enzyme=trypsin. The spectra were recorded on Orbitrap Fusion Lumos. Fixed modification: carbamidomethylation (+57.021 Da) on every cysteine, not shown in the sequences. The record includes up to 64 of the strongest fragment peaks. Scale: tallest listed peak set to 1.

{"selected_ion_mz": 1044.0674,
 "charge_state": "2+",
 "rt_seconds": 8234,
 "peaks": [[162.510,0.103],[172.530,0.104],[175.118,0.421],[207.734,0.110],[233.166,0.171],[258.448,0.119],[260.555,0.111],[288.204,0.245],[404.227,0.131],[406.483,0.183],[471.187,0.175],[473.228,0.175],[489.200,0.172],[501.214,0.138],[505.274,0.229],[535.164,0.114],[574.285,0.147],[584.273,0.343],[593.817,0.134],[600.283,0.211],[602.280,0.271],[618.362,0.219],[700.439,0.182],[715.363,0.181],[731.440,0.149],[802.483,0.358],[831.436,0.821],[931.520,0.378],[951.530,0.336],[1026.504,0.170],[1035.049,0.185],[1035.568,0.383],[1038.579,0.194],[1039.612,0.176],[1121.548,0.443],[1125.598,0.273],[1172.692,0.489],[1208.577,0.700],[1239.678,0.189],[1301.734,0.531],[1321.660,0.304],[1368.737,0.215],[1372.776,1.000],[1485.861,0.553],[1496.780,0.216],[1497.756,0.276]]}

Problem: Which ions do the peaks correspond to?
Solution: 175.118: y1 +R, 404.227: y3 +QT, 505.274: y4 +T, 618.362: y5 +I, 731.440: y6 +L, 802.483: y7 +A, 931.520: y8 +E, 1172.692: y10 +KL, 1301.734: y11 +E, 1372.776: y12 +A, 1485.861: y13 +L, 489.200: b6, 602.280: b7 +L, 715.363: b8 +L, 471.187: b6-H2O, 584.273: b7-H2O, 1026.504: b11-NH3, 574.285: a7, 1035.049: parent-H2O++, 1035.568: parent-NH3++

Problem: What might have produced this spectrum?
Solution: SGGTEGLLAEKLEALITQTR, 99%

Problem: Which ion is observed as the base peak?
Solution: m/z 1372.776 corresponds to y12, i.e. the last 12 residues (AEKLEALITQTR), charge 1+.

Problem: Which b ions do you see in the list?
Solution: b6, b7 and b8.

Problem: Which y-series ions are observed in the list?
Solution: y1, y3, y4, y5, y6, y7, y8, y10, y11, y12 and y13.

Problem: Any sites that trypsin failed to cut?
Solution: Missed cleavage count: 1; located after K11.